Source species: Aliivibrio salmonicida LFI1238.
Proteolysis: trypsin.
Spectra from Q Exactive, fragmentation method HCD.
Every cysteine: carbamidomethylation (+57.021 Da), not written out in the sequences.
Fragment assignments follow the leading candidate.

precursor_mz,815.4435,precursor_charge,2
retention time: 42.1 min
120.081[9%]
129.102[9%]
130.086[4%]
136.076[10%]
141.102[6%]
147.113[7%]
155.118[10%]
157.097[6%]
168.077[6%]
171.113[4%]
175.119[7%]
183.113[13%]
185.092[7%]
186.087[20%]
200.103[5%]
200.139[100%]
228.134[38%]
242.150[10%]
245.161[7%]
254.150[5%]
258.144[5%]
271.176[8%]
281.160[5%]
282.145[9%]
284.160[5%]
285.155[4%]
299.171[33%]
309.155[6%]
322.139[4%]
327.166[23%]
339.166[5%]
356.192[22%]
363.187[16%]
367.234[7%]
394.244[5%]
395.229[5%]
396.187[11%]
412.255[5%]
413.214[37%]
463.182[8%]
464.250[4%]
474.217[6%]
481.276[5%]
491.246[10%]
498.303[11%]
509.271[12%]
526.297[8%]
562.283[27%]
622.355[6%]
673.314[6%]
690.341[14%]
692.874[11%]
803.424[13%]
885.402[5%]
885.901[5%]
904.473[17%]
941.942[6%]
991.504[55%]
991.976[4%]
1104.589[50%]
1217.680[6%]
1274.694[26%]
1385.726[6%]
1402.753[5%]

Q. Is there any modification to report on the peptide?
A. No modification to report.

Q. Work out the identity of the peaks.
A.
| m/z | ion |
|---|---|
| 147.113 | y1 |
| 363.187 | y3 |
| 491.246 | y4 |
| 562.283 | y5 |
| 690.341 | y6 |
| 803.424 | y7 |
| 904.473 | y8 |
| 991.504 | y9 |
| 1104.589 | y10 |
| 1217.680 | y11 |
| 1274.694 | y12 |
| 1402.753 | y13 |
| 228.134 | b2 |
| 356.192 | b3 |
| 413.214 | b4 |
| 526.297 | b5 |
| 129.102 | y1-18 |
| 130.086 | y1-17 |
| 258.144 | y2-18 |
| 474.217 | y4-17 |
| 673.314 | y6-17 |
| 1385.726 | y13-17 |
| 692.874 | y13-18^2 |
| 339.166 | b3-17 |
| 396.187 | b4-17 |
| 509.271 | b5-17 |
| 622.355 | b6-17 |
| 200.139 | a2 |
| 498.303 | a5 |
| 171.113 | GI internal |
| 186.087 | QG internal |
| 200.103 | QA internal |
| 242.150 | IQ internal |
| 299.171 | IQG internal |
| 412.255 | IQGI internal |

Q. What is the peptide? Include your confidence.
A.
1) NIQGIISTLQAQSEK	almost certain, 99%

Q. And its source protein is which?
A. Methyl-accepting chemotaxis protein (VSAL_II0170, B6EQF2), residues 427 to 441.

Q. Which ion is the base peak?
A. The peak at m/z 200.139 comes from a2, that is, the first 2 residues (NI), charge 1+, minus CO.

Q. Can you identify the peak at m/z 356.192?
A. The signal at m/z 356.192 corresponds to b3, namely the first 3 residues (NIQ), charge 1+.

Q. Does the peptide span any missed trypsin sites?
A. Count: 0.